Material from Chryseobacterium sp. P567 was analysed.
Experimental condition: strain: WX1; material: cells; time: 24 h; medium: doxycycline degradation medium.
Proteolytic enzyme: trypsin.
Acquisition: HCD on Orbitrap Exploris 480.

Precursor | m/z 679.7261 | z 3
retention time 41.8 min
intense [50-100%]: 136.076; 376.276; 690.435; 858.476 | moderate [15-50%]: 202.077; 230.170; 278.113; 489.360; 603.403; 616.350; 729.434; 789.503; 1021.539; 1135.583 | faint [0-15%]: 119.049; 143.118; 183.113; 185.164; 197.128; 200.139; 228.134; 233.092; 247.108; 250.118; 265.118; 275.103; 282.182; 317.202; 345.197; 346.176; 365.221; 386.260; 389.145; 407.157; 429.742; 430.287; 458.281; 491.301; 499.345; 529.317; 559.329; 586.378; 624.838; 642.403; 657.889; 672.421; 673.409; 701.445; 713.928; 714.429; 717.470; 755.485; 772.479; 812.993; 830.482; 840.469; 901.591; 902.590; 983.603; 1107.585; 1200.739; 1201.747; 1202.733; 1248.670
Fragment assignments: 858.476 b6+; 690.435 y4+; 136.076 imm. Y; 376.276 y1+; 729.434 b5+; 1135.583 b8+; 616.350 b4+; 789.503 y5+; 230.170 whole tag; 278.113 internal YN; 489.360 y2+; 1021.539 b7+; 603.403 y3+; 559.329 b3+; 200.139 internal NL-CO; 673.409 y4-NH3+; 430.287 b2+; 830.482 a6+; 772.479 y5-NH3+; 586.378 y3-NH3+; 389.145 internal EYN-H2O; 1248.670 b9+; 902.590 y6+; 1107.585 a8+; 317.202 b1+; 228.134 internal NL; 672.421 y4-H2O+; 250.118 internal YN-CO; 840.469 b6-H2O+; 407.157 internal EYN
Peptide call: [+229.1629]-SIEGLEYNLVSNIK[+229.1629]
Posterior probability: 99%
Monoisotopic mass: 2036.1560 Da
Mass error: +0.3 ppm
Bonds covered: 13 of 13
Protein: Gliding motility-associated ABC transporter substrate-binding protein GldG (gldG, A0A411DLV2)
Measured neutral mass: 2036.156 Da
Order not shown by the fragments: none